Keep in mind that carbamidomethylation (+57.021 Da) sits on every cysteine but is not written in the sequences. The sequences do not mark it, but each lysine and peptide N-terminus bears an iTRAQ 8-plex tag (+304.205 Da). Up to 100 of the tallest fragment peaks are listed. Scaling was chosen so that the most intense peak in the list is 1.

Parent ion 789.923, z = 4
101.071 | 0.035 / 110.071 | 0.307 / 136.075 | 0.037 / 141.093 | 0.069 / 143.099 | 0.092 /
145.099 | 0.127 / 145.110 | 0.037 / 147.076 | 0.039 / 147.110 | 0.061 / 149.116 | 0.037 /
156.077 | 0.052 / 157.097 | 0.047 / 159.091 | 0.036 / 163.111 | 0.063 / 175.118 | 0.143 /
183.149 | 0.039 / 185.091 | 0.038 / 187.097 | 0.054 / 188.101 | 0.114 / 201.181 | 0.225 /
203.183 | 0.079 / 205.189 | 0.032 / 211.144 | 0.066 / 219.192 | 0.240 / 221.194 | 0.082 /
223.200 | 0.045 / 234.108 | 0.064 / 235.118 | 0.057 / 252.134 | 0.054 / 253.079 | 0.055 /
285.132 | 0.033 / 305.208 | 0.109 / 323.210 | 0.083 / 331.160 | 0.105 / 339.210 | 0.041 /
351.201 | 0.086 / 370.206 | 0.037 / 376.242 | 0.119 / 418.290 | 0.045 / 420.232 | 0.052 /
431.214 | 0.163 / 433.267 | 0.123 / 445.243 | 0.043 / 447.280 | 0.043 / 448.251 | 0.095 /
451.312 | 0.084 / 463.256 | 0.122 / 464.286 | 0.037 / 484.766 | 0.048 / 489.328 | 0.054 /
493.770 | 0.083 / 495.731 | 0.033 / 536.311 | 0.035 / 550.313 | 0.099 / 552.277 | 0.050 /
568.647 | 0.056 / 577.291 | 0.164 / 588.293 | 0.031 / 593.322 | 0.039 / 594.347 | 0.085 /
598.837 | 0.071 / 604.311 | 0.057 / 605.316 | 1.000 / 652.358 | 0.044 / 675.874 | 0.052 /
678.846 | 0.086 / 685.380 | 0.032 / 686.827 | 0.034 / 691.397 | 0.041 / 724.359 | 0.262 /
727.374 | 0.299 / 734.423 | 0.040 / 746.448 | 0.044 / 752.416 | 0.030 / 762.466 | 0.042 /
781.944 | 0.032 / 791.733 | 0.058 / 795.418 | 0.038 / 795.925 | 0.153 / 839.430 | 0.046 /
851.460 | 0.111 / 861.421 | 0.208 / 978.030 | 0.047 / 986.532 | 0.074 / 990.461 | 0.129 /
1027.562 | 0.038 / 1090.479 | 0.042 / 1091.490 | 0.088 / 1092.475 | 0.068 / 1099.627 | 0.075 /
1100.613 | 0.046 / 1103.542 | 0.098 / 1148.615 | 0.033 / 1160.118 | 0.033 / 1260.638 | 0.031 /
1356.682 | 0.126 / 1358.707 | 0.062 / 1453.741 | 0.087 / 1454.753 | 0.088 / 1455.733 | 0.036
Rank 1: QGDPHGKFDLPPGVLEHFETATR - 0.99
PTMs: only the fixed ones | Theoretical neutral mass: 3155.6614 Da | Intensity explained: 53% | Bonds covered: 14 of 22 | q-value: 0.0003 | Observed mass: 3155.663 Da | Order not shown by the fragments: G2-D3, P4-H5, G6-D9, P12-G13, T20-T22
Ions assigned: imm Q 101.071, imm H 110.071, internal-GV 157.097, y1 175.118, internal-LP-CO 183.149, internal-LP 211.144, internal-PH 235.118, internal-PPG 252.134, internal-HF 285.132, internal-PPGV 351.201, y7 2+ 431.214, b1 433.267, y4 448.251, internal-PPGVL 464.286, y8 2+ 495.731, y9 2+ 552.277, b10 3+ 568.647, y5 577.291, b3-NH3 588.293, b3 605.316, b13 3+ 652.358, y12 2+ 678.846, b14 3+ 685.380, y6 724.359, y13 2+ 727.374, b9 2+ 795.925, b5 839.430, y20 3+ 851.460, y7 861.421, b13 2+ 978.030, internal-PHGKFD 986.532, y8 990.461, b14 2+ 1027.562, y9 1103.542, b16 2+ 1148.615, y12 1356.682, y13 1453.741, y13 isotope 1454.753

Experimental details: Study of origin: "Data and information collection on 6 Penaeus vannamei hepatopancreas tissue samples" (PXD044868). Sample origin: Penaeus vannamei. The sample: material: hepatopancreas; treatment: white spot syndrome virus infection; time: 12 h post infection. Proteolysis: trypsin. Acquired on Q Exactive HF.